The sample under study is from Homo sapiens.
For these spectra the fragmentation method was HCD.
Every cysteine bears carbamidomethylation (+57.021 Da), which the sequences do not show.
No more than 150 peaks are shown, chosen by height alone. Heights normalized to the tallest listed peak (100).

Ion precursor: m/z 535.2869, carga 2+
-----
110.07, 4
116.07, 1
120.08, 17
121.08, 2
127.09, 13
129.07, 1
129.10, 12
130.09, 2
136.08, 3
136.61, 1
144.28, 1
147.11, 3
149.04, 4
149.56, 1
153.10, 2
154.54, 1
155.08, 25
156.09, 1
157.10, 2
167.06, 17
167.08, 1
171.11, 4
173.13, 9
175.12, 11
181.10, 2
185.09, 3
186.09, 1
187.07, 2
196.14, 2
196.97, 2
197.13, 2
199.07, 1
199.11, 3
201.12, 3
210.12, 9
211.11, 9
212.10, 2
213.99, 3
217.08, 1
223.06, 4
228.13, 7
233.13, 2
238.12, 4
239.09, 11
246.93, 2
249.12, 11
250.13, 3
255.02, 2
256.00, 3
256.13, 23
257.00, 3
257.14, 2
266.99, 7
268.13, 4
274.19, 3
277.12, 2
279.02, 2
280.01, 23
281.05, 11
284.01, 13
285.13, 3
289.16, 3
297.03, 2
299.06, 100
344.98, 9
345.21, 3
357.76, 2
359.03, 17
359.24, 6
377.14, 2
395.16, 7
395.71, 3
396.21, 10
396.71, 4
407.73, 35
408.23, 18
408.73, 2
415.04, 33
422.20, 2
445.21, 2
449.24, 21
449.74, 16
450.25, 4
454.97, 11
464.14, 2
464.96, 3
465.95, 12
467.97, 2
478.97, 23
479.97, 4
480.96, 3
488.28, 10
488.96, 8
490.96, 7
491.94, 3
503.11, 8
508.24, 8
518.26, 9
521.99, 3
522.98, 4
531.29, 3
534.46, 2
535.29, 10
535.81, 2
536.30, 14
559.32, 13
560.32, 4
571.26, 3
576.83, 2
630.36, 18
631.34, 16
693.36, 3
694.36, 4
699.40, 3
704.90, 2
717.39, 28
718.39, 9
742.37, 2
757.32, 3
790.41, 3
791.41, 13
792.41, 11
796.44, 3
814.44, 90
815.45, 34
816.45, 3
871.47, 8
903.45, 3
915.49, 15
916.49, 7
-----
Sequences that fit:
1) GPTPSAAELAR (99%)
Theoretical neutral mass: 1068.5564 Da | Mass error: +2.7 ppm | Share of listed intensity explained: 39% | Bond coverage: 8 of 10 | Precursor neutral mass: 1068.559 Da | Order not fixed by the main ion series: G1-P2, L9-A10
Assignments:
a2	127.09
b2	155.08
b2 iso1	156.09
y1	175.12
a3	228.13
b3-H2O	238.12
b3	256.13
y3	359.24
y8++	407.73
y8++ iso1	408.23
y8++ iso2	408.73
y9-H2O++	449.24
y9-H2O++ iso1	449.74
y9-H2O++ iso2	450.25
y4	488.28
precursor++	535.29
y5	559.32
y5 iso1	560.32
y6	630.36
y7	717.39
y7 iso1	718.39
y8	814.44
y8 iso1	815.45
y8 iso2	816.45
y9	915.49
y9 iso1	916.49